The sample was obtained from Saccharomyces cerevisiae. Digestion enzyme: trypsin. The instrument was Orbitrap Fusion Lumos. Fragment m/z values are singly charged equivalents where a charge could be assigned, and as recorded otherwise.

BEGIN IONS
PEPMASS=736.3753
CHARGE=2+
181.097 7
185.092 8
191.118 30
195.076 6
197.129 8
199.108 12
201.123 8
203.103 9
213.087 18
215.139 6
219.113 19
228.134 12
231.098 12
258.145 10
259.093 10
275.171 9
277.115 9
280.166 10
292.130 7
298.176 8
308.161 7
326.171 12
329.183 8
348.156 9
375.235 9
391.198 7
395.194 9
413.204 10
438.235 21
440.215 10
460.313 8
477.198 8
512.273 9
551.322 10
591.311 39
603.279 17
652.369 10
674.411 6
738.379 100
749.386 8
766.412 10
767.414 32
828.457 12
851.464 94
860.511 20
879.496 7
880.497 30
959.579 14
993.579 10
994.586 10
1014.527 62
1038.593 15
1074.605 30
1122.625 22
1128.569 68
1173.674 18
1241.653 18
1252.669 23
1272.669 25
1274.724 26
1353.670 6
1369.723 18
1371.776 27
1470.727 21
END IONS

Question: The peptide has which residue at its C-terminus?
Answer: R (arginine).

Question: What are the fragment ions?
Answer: 375.24: y3; 591.31: y5; 738.38: y6; 851.46: y7; 1014.53: y8; 1128.57: y9; 1241.65: y10; 231.10: b2; 213.09: b2-H2O; 326.17: b3-H2O; 440.22: b4-H2O; 603.28: b5-H2O; 203.10: a2; 197.13: int. TL-H2O; 201.12: int. SL; 215.14: int. TL; 228.13: int. LN; 329.18: int. TLN; 391.20: int. LNY

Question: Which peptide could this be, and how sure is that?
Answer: ETLNYLFSESLR (0.99)

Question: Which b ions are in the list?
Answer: b2.

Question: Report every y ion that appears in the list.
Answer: y3, y5, y6, y7, y8, y9 and y10.